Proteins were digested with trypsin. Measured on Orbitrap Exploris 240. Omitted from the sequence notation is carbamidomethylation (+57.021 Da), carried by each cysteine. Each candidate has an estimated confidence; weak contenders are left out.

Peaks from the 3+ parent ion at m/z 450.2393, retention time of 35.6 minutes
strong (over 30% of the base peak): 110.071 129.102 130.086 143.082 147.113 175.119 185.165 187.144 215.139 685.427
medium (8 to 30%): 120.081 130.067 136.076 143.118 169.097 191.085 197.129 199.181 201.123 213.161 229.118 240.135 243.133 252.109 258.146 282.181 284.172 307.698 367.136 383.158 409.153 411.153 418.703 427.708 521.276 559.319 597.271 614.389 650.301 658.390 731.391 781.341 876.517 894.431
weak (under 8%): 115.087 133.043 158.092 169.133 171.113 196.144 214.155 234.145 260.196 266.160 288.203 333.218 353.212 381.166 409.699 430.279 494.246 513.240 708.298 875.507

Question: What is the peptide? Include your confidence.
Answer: LVELLMHNDHK, 0.99

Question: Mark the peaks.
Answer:
147.113: y1
284.172: y2
513.240: y4
650.301: y5
781.341: y6
894.431: y7
213.161: b2
129.102: y1-H2O
130.086: y1-NH3
266.160: y2-H2O
185.165: a2
367.136: internal-HND
110.071: H immonium